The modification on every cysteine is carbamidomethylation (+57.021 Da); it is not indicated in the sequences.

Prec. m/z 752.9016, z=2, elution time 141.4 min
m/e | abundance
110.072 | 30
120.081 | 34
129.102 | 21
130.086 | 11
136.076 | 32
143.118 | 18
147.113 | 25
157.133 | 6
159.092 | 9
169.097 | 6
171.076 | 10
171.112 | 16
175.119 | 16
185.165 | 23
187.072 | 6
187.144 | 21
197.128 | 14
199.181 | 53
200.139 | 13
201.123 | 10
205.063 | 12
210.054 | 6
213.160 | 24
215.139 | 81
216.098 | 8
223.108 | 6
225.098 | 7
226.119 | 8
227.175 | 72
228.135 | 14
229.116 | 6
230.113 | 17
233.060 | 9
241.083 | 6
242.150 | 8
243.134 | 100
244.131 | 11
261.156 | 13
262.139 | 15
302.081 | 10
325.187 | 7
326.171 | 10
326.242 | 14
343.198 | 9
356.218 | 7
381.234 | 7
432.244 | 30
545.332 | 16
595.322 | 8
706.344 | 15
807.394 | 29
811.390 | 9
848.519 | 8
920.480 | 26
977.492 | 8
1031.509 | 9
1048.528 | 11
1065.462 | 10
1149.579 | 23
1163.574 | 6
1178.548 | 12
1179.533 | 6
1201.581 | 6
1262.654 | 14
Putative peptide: unknown
Observed mass: 1503.789 Da

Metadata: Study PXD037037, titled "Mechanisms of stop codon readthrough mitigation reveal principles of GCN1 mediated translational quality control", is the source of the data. Species in the dataset: Caenorhabditis elegans and Homo sapiens. The study examines how metazoan cells clear proteins made by stop codon readthrough into the 3′UTR, involving the BAG6 chaperone complex and the ribosome collision sensor GCN1. Proteomics covers affinity pull-downs (GFP-Trap interactome and mRNA pull-down of a YFP reporter) from C. elegans and samples from human HEK293 cells. Proteins were digested with trypsin. The mass spectrometer used was Q Exactive HF, with HCD as the fragmentation method.